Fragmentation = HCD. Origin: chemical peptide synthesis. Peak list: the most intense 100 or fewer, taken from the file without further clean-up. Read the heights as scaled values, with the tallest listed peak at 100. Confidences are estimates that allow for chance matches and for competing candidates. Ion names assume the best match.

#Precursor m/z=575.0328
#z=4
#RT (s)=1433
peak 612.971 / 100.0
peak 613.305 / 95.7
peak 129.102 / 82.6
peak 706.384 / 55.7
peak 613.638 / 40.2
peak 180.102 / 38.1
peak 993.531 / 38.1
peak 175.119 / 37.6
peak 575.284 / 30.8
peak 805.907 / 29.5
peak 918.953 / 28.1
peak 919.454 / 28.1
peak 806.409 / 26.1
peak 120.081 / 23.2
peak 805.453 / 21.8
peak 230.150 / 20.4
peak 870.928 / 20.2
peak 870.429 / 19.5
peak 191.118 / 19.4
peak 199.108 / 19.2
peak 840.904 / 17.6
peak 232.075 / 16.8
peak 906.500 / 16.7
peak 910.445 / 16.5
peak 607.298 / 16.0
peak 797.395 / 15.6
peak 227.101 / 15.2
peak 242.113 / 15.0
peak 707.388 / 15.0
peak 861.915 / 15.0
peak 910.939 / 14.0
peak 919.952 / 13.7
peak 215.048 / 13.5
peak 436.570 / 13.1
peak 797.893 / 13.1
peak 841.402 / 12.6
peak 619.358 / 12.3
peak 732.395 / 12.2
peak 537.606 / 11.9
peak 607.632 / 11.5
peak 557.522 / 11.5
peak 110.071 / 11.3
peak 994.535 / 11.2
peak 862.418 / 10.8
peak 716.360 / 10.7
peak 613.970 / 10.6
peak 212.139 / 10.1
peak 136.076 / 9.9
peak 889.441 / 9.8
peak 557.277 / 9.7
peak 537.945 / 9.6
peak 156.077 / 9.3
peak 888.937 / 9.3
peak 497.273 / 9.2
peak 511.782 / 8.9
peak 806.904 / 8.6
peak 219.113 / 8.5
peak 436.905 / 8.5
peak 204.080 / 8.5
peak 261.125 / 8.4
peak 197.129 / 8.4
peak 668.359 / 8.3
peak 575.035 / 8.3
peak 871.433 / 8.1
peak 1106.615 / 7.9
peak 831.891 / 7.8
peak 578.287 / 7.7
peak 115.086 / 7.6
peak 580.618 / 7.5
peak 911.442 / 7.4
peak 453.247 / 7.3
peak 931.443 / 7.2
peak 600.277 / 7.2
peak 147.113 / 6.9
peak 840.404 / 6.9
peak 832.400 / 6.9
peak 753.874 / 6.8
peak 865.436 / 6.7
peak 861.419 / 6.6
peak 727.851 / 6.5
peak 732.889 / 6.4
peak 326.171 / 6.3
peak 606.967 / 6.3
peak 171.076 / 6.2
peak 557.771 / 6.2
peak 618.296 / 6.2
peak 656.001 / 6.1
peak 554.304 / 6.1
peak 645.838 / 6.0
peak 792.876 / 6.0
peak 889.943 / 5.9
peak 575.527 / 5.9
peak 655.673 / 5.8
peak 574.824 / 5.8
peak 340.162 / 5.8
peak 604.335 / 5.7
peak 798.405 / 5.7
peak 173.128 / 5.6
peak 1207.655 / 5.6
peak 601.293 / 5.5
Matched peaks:
- y1, 175.119
- y8++, 511.782
- y10+++, 436.570
- y13++, 805.907
- y13+++, 537.606
- y14++, 870.429
- y14+++, 580.618
- y15++, 918.953
- y15+++, 612.971
- y16+++, 655.673
- y18++++, 557.277
- b2, 232.075
- y10-NH3++, 645.838
- y12-NH3++, 753.874
- y13-NH3++, 797.395
- y14-H2O++, 861.419
- y14-NH3++, 861.915
- y15-NH3++, 910.445
- a2, 204.080
- precursor++++, 575.035
- imm. F, 120.081
- imm. Y, 136.076
- y10+++ isotope, 436.905
- y13+++ isotope, 537.945
- y15+++ isotope, 613.305
- y15+++ 2nd isotope, 613.638
- y15+++ 3rd isotope, 613.970
- y16+++ isotope, 656.001
- y13-NH3++ isotope, 797.893
- y13++ isotope, 806.409
- y13++ 2nd isotope, 806.904
- y14-NH3++ isotope, 862.418
- y14++ isotope, 870.928
- y14++ 2nd isotope, 871.433
- y15-NH3++ isotope, 910.939
- y15-NH3++ 2nd isotope, 911.442
- y15++ isotope, 919.454
- y15++ 2nd isotope, 919.952
Candidate sequences: {"AC[Carbamidomethyl]TKPESSEERPYNLGFRR": "99%"}
PTMs: carbamidomethylation on C2 | Calculated monoisotopic mass: 2296.1019 Da | Precursor error: +0.1 ppm | Share of listed intensity explained: 48% | Bond coverage: 9 of 18 | Observed mass: 2296.102 Da | Order not fixed by the main ion series: S7-E9, E10-R11, P12-R18